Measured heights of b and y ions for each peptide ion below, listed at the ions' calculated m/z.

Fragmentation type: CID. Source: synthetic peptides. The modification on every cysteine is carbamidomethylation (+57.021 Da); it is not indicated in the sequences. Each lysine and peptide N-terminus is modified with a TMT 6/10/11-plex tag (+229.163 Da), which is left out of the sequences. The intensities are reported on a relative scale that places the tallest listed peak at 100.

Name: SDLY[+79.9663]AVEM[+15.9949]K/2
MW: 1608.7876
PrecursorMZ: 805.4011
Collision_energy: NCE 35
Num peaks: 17
317.2022 14 b1
376.2757 25 y1
432.2292 100 b2
523.3112 27 y2
545.3132 19 b3
589.7901 5 y7^2
652.3537 23 y3
751.4221 46 y4
788.3429 28 b4
822.4592 16 y5
859.3800 21 b5
958.4484 39 b6
1065.4889 15 y6
1087.4910 60 b7
1178.5730 60 y7
1234.5264 12 b8
1293.6000 13 y8

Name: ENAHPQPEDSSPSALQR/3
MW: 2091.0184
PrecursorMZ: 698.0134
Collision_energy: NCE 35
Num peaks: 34
303.1775 1 y2
341.1795 11 b4^2
359.2128 2 b1
389.7059 3 b5^2
416.2616 1 y3
453.7352 59 b6^2
473.2557 5 b2
480.7409 1 y9^2
487.2987 1 y4
544.2928 19 b3
545.2622 6 y10^2
566.7828 7 b8^2
574.3307 16 y5
593.7886 29 y11^2
624.2963 19 b9^2
657.8179 3 y12^2
667.8124 4 b10^2
671.3835 21 y6
681.3517 100 b4
706.3442 3 y13^2
711.3284 2 b11^2
758.4155 6 y7
759.8547 3 b12^2
774.8737 2 y14^2
810.3923 2 y15^2
838.8893 2 b14^2
845.4476 18 y8
867.4137 1 y16^2
895.4313 2 b15^2
906.4631 13 b6
959.4606 5 b16^2
960.4745 12 y9
1089.5171 3 y10
1186.5698 73 y11

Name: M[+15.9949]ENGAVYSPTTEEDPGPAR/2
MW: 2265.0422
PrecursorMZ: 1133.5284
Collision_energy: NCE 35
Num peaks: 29
377.2056 1 b1
400.2303 1 y4
497.2831 100 y5
506.2482 2 b2
612.3100 3 y6
620.2911 2 b3
628.7913 1 y12^2
677.3126 2 b4
741.3526 2 y7
748.3497 4 b5
759.8572 1 y14^2
847.4181 7 b6
870.3952 1 y8
945.4292 2 y18^2
971.4429 4 y9
1010.4814 9 b7
1072.4906 2 y10
1097.5134 11 b8
1169.5433 6 y11
1256.5753 8 y12
1419.6387 11 y13
1518.7070 5 y14
1525.7042 2 b12
1589.7441 2 y15
1646.7656 3 y16
1654.7468 3 b13
1760.8086 2 y17
1769.7737 65 b14
1889.8512 1 y18

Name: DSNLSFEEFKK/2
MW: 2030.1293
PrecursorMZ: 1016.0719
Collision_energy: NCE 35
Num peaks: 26
345.1971 7 b1
376.2757 7 y1
432.2292 2 b2
546.2721 13 b3
643.3815 3 y6^2
659.3562 12 b4
686.8975 5 y7^2
733.5336 13 y2
743.4395 4 y8^2
746.3882 11 b5
800.4610 3 y9^2
828.4377 18 b10^2
843.9770 100 y10^2
880.6021 22 y3
893.4566 7 b6
1009.6447 6 y4
1022.4992 10 b7
1138.6873 13 y5
1151.5417 19 b8
1285.7556 13 y6
1298.6102 7 b9
1372.7877 24 y7
1485.8717 9 y8
1599.9147 4 y9
1655.8682 10 b10
1686.9467 13 y10